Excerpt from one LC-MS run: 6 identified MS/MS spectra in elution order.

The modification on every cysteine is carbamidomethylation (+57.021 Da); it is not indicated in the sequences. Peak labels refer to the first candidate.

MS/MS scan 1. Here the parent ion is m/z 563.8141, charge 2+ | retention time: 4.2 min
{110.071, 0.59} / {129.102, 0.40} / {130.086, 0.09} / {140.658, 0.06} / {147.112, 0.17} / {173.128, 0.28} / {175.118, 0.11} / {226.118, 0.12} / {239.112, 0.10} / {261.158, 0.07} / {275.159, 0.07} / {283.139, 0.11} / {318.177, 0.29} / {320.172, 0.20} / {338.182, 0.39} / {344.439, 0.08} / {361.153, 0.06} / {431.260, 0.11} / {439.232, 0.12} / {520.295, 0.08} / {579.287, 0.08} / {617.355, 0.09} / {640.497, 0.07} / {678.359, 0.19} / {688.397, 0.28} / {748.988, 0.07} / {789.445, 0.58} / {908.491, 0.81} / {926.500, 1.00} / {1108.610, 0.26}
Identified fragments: 147.11 y1+ +K | 261.16 y2+ +N | 318.18 y3+ +G | 431.26 y4+ +I | 617.36 y6+ +SV | 688.40 y7+ +A | 789.45 y8+ +T | 926.50 y9+ +H | 520.30 y10++ +L | 338.18 b3+ +SLH | 439.23 b4+ +T | 129.10 y1-H2O+ | 130.09 y1-NH3+ | 908.49 y9-H2O+ | 320.17 b3-H2O+ | 579.29 b6-H2O+ | 678.36 b7-H2O+ | 173.13 a2+ | 239.11 internal-HT | 110.07 Imm-H
Match: SLHTASVIGNK, 99%

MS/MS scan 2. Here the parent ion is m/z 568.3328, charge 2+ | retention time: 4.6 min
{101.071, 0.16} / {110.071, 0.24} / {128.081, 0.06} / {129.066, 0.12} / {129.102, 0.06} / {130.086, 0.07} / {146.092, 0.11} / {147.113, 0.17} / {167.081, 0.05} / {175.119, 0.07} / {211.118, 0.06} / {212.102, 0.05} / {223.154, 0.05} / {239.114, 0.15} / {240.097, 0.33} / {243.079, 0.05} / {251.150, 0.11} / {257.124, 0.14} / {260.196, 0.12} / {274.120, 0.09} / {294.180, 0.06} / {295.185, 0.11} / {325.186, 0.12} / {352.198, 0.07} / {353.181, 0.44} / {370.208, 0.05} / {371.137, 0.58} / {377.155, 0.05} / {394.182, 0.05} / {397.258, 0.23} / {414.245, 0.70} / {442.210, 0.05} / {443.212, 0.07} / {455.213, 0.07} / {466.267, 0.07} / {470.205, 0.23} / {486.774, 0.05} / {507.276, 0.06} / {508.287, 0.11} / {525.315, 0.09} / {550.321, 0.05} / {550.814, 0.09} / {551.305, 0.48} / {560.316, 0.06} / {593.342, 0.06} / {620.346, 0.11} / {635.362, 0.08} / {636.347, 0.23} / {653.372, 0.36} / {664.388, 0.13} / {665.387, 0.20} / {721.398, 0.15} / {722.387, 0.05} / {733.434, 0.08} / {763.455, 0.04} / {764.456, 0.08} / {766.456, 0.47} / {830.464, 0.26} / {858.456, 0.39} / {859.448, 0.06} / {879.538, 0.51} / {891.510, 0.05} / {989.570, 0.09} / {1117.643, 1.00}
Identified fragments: 147.11 y1+ +K | 260.20 y2+ +I | 397.26 y3+ +H | 525.32 y4+ +Q | 653.37 y5+ +Q | 766.46 y6+ +L | 879.54 y7+ +L | 257.12 b2+ +QQ | 370.21 b3+ +L | 129.10 y1-H2O+ | 130.09 y1-NH3+ | 508.29 y4-NH3+ | 636.35 y5-NH3+ | 239.11 b2-H2O+ | 240.10 b2-NH3+ | 352.20 b3-H2O+ | 353.18 b3-NH3+ | 466.27 b4-NH3+ | 593.34 b5-H2O+ | 721.40 b6-H2O+ | 722.39 b6-NH3+ | 858.46 b7-H2O+ | 859.45 b7-NH3+ | 101.07 a1+ | 223.15 internal-HI-CO | 251.15 internal-HI | 394.18 internal-QQH | 110.07 Imm-H
Match: QQLLQQHIK, 99%

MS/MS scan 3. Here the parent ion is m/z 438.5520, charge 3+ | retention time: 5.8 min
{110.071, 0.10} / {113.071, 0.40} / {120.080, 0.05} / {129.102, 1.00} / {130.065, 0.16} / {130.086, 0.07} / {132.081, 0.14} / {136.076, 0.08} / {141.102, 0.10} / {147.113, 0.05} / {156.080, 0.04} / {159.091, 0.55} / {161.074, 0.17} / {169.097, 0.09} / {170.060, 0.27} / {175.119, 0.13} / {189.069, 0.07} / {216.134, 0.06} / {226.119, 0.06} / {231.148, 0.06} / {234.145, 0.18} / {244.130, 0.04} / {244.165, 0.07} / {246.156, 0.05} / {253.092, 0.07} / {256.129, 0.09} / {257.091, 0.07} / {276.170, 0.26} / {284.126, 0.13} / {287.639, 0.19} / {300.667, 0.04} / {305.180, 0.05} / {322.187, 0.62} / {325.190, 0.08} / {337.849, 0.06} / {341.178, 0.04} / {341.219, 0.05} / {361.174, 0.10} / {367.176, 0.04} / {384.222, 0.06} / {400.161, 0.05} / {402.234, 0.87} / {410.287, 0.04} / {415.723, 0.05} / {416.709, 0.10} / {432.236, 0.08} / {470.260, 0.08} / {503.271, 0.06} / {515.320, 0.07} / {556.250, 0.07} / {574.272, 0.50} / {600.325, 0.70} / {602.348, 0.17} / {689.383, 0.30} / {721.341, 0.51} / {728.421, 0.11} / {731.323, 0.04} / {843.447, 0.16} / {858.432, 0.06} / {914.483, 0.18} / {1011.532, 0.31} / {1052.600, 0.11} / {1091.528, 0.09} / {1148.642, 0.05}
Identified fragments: 175.12 y1+ +R | 246.16 y2+ +A | 432.24 y3+ +W | 503.27 y4+ +A | 600.33 y5+ +P | 300.67 y5++ | 728.42 y6+ +K | 843.45 y7+ +D | 914.48 y8+ +A | 1011.53 y9+ +P | 337.85 y9+++ | 189.07 b2+ +GM | 400.16 b4+ +NP | 161.07 a2+ | 284.13 internal-PAD | 159.09 Imm-W
Match: GMNPADKPAWAR, 99%

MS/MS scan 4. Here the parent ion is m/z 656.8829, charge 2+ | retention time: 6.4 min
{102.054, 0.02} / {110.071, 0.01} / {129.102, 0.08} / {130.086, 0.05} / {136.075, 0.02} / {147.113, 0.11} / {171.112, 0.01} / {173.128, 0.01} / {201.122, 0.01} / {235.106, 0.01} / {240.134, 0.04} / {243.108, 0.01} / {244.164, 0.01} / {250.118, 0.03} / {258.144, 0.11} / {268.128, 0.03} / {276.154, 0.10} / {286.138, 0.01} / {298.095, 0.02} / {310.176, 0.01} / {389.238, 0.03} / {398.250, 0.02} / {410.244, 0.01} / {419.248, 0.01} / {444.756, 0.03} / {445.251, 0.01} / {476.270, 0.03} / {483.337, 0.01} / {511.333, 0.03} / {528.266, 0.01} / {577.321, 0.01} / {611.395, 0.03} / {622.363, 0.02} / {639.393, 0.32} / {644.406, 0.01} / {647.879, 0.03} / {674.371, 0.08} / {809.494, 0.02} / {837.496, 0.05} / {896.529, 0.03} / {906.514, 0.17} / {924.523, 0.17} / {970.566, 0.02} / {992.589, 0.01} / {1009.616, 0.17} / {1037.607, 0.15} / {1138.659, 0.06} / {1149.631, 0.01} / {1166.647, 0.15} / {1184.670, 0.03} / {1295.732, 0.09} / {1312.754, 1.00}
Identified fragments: 147.11 y1+ +K | 276.15 y2+ +E | 389.24 y3+ +I | 476.27 y4+ +S | 577.32 y5+ +T | 674.37 y6+ +P | 398.25 b3+ +RIQ | 511.33 b4+ +L | 639.39 b5+ +Q | 837.50 b7+ +PT | 419.25 b7++ | 924.52 b8+ +S | 1037.61 b9+ +I | 1166.65 b10+ +E | 129.10 y1-H2O+ | 130.09 y1-NH3+ | 258.14 y2-H2O+ | 622.36 b5-NH3+ | 410.24 b7-H2O++ | 906.51 b8-H2O+ | 1149.63 b10-NH3+ | 483.34 a4+ | 611.40 a5+ | 809.49 a7+ | 896.53 a8+ | 1009.62 a9+ | 1138.66 a10+ | 647.88 parent-H2O++ | 1312.75 parent+ | 173.13 internal-SI-CO | 201.12 internal-SI | 268.13 internal-PTS-H2O | 286.14 internal-PTS | 528.27 internal-PTSIE | 102.05 Imm-E
Match: RIQLQPTSIEK, 99%

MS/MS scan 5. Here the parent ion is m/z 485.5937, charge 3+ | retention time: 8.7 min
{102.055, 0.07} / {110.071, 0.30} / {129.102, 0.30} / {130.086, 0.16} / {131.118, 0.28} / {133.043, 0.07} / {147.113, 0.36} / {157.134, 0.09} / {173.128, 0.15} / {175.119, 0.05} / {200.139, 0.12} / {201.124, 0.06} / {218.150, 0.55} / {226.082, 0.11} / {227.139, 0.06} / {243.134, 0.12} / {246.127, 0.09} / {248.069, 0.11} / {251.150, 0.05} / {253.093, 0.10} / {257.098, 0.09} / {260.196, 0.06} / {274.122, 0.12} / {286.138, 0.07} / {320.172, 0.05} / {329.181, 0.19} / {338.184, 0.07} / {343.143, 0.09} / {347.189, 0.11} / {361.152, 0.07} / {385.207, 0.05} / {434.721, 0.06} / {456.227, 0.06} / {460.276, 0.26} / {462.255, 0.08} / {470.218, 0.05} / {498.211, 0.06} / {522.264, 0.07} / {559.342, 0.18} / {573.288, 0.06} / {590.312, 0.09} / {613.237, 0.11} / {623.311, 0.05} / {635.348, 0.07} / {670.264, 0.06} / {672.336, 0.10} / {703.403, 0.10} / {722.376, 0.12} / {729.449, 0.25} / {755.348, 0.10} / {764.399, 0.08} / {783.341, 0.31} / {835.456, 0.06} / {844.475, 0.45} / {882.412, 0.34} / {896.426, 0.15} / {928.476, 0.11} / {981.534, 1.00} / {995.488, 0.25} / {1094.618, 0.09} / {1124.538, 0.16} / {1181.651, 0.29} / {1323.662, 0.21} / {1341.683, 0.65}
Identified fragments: 147.11 y1+ +K | 218.15 y2+ +A | 347.19 y3+ +E | 460.28 y4+ +L | 559.34 y5+ +V | 729.45 y7+ +GL | 844.48 y8+ +D | 981.53 y9+ +H | 1094.62 y10+ +L | 1181.65 y11+ +S | 1341.68 y12+ +C | 274.12 b2+ +LC | 361.15 b3+ +S | 783.34 b7+ | 896.43 b8+ +L | 995.49 b9+ +V | 129.10 y1-H2O+ | 130.09 y1-NH3+ | 200.14 y2-H2O+ | 201.12 y2-NH3+ | 329.18 y3-H2O+ | 1323.66 y12-H2O+ | 343.14 b3-H2O+ | 456.23 b4-H2O+ | 246.13 a2+ | 755.35 a7+ | 243.13 internal-LE | 248.07 internal-CS | 251.15 internal-LH | 253.09 internal-HD | 286.14 internal-DGL | 320.17 internal-SLH-H2O | 338.18 internal-SLH | 385.21 internal-DGLV | 498.21 internal-CSLH | 102.06 Imm-E | 110.07 Imm-H | 133.04 Imm-C(cam)
Match: LCSLHDGLVLEAK, 99%

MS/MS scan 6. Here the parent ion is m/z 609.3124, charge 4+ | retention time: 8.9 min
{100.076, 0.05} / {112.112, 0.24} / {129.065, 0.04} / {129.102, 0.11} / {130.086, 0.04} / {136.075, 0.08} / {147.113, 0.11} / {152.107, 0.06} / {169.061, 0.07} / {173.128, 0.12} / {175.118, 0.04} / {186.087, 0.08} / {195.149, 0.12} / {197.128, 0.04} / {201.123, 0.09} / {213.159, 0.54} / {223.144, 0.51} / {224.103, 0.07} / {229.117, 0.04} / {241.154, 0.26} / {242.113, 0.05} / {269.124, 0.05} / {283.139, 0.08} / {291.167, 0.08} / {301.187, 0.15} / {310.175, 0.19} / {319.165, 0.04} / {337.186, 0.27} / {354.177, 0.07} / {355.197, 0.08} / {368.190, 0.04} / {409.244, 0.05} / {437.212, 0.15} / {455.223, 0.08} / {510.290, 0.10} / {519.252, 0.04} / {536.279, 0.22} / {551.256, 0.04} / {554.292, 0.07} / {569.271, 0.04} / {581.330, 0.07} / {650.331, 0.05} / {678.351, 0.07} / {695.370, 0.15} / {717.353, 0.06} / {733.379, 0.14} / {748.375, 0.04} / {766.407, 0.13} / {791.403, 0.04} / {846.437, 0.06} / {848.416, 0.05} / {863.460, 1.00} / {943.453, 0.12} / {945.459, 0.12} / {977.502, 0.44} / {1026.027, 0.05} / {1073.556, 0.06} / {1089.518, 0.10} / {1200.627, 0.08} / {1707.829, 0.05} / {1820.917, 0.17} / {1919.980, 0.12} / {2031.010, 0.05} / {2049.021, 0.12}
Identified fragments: 175.12 y1+ +R | 733.38 y5+ | 848.42 y6+ +D | 945.46 y7+ +P | 1073.56 y8+ +K | 1707.83 y13+ | 1820.92 y14+ +L | 1919.98 y15+ +V | 2049.02 y16+ +E | 186.09 b2+ +GQ | 2031.01 y16-H2O+ | 169.06 b2-NH3+ | 269.12 b3-H2O+ | 368.19 b4-H2O+
Match: GQTVEVLERPHDKPDWCLVR, 90%

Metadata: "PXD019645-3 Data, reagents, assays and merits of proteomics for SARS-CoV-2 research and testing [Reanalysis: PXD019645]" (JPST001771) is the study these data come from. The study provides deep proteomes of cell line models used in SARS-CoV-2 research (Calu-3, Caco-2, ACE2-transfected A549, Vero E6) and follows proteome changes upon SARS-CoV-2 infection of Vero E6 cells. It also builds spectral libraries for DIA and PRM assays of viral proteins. Conditions of this sample: material: cells. Proteolysis: trypsin. Instrument of acquisition: Orbitrap Fusion Lumos.